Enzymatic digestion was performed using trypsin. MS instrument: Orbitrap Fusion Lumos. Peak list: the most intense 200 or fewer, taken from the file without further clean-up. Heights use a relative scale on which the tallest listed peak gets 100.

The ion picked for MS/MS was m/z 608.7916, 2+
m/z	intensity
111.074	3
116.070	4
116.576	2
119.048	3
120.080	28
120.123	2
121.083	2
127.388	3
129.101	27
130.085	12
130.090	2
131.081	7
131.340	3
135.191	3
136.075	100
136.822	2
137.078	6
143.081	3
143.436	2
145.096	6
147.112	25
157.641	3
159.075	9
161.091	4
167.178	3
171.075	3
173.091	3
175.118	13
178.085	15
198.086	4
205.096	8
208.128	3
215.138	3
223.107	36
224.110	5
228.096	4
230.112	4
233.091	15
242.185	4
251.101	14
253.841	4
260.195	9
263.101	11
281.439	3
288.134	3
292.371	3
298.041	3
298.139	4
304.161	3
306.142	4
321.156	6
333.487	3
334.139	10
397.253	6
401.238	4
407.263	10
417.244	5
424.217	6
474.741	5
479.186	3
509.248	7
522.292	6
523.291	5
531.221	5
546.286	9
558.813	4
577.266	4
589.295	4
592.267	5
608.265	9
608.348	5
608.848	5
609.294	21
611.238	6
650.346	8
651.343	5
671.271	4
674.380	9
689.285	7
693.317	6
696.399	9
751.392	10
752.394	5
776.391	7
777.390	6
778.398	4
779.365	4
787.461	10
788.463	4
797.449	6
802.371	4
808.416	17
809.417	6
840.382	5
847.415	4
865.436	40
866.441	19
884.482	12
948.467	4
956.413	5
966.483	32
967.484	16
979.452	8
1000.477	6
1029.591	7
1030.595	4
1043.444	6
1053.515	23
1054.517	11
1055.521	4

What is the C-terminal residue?
It is lysine (K).

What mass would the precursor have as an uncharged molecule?
1215.569 Da, i.e. (m/z − 1.00728) × 2.

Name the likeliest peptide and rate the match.
YSTGGTQDFIK
Probability: 99%
Other possibilities: nothing close

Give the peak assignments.
  147.112 y1
  260.195 y2
  407.263 y3
  522.292 y4
  650.346 y5
  751.392 y6
  808.416 y7
  865.436 y8
  966.483 y9
  1053.515 y10
  251.101 b2
  129.101 y1-H2O
  130.085 y1-NH3
  242.185 y2-H2O
  424.217 y8-H2O^2
  948.467 y9-H2O
  474.741 y9-H2O^2
  233.091 b2-H2O
  334.139 b3-H2O
  223.107 a2
  131.081 internal TG-CO
  159.075 internal TG
  230.112 internal TQ
  263.101 internal DF
  120.080 imm. F
  136.075 imm. Y
  121.083 imm. F 13C
  137.078 imm. Y 13C
  224.110 a2 13C
  651.343 y5 13C
  752.394 y6 13C
  809.417 y7 13C
  866.441 y8 13C
  967.484 y9 13C
  1054.517 y10 13C
  1055.521 y10 13C2